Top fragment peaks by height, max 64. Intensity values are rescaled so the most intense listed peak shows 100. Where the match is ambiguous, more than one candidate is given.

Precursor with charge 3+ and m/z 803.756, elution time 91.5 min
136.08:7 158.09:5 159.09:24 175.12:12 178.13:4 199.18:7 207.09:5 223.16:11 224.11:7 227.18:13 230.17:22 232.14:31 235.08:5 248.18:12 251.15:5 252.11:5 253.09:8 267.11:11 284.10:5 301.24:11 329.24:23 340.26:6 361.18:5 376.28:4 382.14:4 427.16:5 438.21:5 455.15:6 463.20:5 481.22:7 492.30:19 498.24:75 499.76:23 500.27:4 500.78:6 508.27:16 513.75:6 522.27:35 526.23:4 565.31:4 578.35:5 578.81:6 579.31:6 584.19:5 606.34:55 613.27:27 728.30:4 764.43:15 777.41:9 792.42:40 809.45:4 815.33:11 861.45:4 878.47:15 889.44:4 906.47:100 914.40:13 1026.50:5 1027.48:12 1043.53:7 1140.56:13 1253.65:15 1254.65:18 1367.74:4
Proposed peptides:
* (tmt)-VYNWNHIILLVSDDHEGR [high]
Formula: C106[13C]4H166N29[15N]O31
Theoretical neutral mass: 2408.2440 Da
Matched intensity: 85%
Taxon: Mus musculus
Observed mass: 2408.246 Da
Order not fixed by the main ion series: none
Labelled peaks:
- 175.12: y1
- 232.14: y2
- 361.18: y3
- 498.24: y4
- 613.27: y5
- 728.30: y6
- 815.33: y7
- 914.40: y8
- 1027.48: y9
- 1140.56: y10
- 1253.65: y11
- 329.24: b1
- 492.30: b2
- 606.34: b3
- 792.42: b4
- 906.47: b5
- 1043.53: b6
- 522.27: b6^2
- 578.81: b7^2
- 158.09: y1-NH3
- 481.22: y4-NH3
- 889.44: b5-NH3
- 1026.50: b6-NH3
- 513.75: b6-NH3^2
- 301.24: a1
- 578.35: a3
- 764.43: a4
- 878.47: a5
- 199.18: int(II-CO)
- 223.16: int(HI-CO)
- 224.11: int(NH-CO)
- 227.18: int(II)
- 251.15: int(HI)
- 252.11: int(NH)
- 253.09: int(DH)
- 267.11: int(HE)
- 340.26: int(IIL)
- 382.14: int(DHE)
- 455.15: int(SDDH)
- 136.08: immonium Y
- 159.09: immonium W
- 230.17: intact tag
- 579.31: b7^2 M+1
- 1254.65: y11 M+1

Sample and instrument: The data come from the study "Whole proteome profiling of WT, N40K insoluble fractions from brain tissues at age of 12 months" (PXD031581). Sample: Mus musculus. Conditions of this sample: run type: fraction series; material: hippocampus; time: 12 months of age; extract: RIPA-insoluble fraction (8 M urea, 2% SDS); tmt mix: wild type and N40K transgenic; fraction: 28. Peptides were produced with trypsin as the protease. Acquired on Q Exactive HF with HCD.